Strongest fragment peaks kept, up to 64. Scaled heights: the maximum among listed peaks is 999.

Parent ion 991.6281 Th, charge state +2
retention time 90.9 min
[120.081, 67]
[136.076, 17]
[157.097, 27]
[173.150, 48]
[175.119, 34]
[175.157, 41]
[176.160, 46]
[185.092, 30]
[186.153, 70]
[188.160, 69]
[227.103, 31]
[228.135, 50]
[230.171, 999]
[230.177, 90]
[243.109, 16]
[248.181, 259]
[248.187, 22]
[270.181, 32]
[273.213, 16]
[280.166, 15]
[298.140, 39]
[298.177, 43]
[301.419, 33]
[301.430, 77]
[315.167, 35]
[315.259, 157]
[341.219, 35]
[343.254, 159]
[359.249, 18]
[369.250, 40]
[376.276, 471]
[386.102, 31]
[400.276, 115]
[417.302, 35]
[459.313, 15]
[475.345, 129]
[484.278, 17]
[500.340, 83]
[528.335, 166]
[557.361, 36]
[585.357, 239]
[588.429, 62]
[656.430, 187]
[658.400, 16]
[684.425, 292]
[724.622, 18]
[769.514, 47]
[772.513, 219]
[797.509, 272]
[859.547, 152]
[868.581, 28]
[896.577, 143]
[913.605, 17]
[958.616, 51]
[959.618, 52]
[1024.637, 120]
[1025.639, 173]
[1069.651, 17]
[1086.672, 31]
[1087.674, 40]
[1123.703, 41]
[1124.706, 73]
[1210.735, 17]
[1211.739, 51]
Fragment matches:
| m/z | ion |
|---|---|
| 376.276 | y1 +K[TMT6plex] |
| 475.345 | y2 +V |
| 588.429 | y3 +L |
| 772.513 | y5 +PS |
| 859.547 | y6 +S |
| 958.616 | y7 +V |
| 1086.672 | y8 +Q |
| 343.254 | b1 +[TMT6plex]-L |
| 400.276 | b2 +G |
| 528.335 | b3 +Q |
| 585.357 | b4 +G |
| 684.425 | b5 +V |
| 797.509 | b6 +L |
| 896.577 | b7 +V |
| 1024.637 | b8 +Q |
| 1123.703 | b9 +V |
| 1210.735 | b10 +S |
| 359.249 | y1-NH3 |
| 1069.651 | y8-NH3 |
| 315.259 | a1 |
| 500.340 | a3 |
| 557.361 | a4 |
| 656.430 | a5 |
| 769.514 | a6 |
| 868.581 | a7 |
| 157.097 | int GV |
| 185.092 | int SP |
| 228.135 | int VQ |
| 243.109 | int GQG |
| 270.181 | int GVL |
| 280.166 | int PSL-H2O |
| 298.177 | int PSL |
| 315.167 | int QVS |
| 341.219 | int LVQ |
| 369.250 | int GVLV |
| 230.171 | tag ion |
| 959.618 | y7 isotope |
| 1087.674 | y8 isotope |
Top candidate: [TMT6plex]-LGQGVLVQVSPSLVK[TMT6plex]
Assignment confidence: firm, 99%
Lower-ranked matches: n/a
Mods: a TMT 6/10/11-plex tag on the N-terminus and a TMT 6/10/11-plex tag on K15
Elemental formula: C85[13C]8H162N20[15N]2O24
Monoisotopic mass: 1981.2341 Da
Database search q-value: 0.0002
Protein: Exosome complex component RRP4 (Exosc2, Q8VBV3)
Protein's organism: Mus musculus
Observed mass: 1981.242 Da

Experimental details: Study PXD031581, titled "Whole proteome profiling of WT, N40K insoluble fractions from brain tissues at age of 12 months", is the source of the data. The biological material was derived from Mus musculus. Recorded for this sample: run type: fraction series; material: hippocampus; time: 12 months of age; extract: RIPA-insoluble fraction (8 M urea, 2% SDS); tmt mix: wild type and N40K transgenic; fraction: 33. Proteolytic enzyme: trypsin. Measured on Q Exactive HF (HCD).